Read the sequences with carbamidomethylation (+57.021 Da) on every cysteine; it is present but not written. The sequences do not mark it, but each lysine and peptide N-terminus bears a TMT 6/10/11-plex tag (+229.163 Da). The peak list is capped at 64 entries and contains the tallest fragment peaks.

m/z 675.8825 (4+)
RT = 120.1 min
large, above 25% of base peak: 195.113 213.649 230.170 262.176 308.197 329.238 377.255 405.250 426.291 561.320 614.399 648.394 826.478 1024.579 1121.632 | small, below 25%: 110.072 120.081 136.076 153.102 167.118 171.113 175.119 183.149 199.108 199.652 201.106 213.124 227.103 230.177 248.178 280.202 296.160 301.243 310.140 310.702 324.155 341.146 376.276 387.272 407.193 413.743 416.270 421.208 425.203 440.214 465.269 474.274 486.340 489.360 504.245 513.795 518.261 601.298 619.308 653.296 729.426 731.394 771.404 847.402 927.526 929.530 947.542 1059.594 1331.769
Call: VPPPPETPMPPPLPPTPDQVIVR - 0.99
PTMs: only the fixed ones
Chemical formula: C123[13C]4H203N28[15N]O33S
Calculated mass: 2699.4923 Da
Error: +3.2 ppm
Share of listed intensity explained: 54%
Neutral mass: 2699.501 Da
Residues whose order the peaks leave open: P3-T7, P8-P11, P12-L13, I21-V22
Labelled peaks: y1+ = 175.119, intact tag = 230.170, internal PPT = 296.160, a1+ = 301.243, internal PPL = 308.197, internal PPE = 324.155, b1+ = 329.238, internal PDQ = 341.146, y3+ = 387.272, internal PPPL = 405.250, y7++ = 413.743, internal PPPE = 421.208, internal PPET = 425.203, b2+ = 426.291, internal PDQV = 440.214, y4+ = 486.340, internal PPPPE = 518.261, y10++ = 561.320, y5+ = 614.399, internal PPPPET = 619.308, internal PPETPM = 653.296, y6+ = 729.426, y7+ = 826.478, y8+ = 927.526, b7-H2O+ = 929.530, b7+ = 947.542, y9+ = 1024.579, y10+ = 1121.632, y12+ = 1331.769

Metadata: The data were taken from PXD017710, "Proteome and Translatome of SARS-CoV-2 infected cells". The sample analysed here came from Homo sapiens. The sample: run type: fraction series; material: cells; fraction: 5. Digestion protease: trypsin. Measured on Q Exactive HF (HCD).